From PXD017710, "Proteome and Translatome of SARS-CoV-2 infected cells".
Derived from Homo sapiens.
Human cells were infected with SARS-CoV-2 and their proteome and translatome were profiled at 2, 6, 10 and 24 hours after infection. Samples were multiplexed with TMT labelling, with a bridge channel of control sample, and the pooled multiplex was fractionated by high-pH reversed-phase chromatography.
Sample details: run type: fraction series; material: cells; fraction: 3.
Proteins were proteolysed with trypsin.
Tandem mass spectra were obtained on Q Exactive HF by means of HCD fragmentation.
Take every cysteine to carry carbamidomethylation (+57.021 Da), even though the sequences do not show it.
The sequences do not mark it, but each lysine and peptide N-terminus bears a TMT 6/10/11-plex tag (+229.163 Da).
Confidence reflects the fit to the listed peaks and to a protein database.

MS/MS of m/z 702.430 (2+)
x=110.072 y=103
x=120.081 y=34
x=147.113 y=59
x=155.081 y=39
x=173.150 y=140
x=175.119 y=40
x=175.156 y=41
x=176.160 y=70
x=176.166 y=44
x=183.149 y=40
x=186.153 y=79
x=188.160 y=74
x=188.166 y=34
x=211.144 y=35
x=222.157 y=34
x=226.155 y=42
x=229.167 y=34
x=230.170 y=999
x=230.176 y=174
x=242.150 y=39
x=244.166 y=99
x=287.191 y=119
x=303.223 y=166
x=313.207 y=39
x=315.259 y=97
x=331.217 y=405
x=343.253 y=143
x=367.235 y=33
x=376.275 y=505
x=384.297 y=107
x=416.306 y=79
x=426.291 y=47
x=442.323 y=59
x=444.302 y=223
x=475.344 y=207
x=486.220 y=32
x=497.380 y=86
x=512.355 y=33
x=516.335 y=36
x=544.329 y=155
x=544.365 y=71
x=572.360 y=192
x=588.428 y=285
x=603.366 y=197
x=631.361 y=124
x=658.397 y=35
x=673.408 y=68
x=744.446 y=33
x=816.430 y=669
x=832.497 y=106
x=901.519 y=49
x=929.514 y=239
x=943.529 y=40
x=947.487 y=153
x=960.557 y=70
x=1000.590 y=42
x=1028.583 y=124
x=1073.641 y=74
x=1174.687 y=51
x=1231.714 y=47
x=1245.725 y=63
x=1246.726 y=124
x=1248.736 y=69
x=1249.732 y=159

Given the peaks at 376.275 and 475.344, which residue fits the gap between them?
Delta = 99.069; match: valine (V) (residue mass 99.068).

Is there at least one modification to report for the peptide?
No, there is none to report.

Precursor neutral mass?
That works out to 1402.845 Da: (m/z − 1.00728) × 2.

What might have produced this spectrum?
TLQEDLVK (99%)

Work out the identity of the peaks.
tag ion (230.170); int(LQ) (242.150); a1 (303.223); b1 (331.217); y1 (376.275); a2 (416.306); b2-18 (426.291); b2 (444.302); y2 (475.344); int(LQED) (486.220); a3 (544.365); b3 (572.360); y3 (588.428); b5 (816.430); y5 (832.497); a6 (901.519); b6 (929.514); y6-17 (943.529); y6 (960.557); a7 (1000.590); b7 (1028.583); y7 (1073.641)

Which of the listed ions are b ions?
b1, b2, b3, b5, b6 and b7.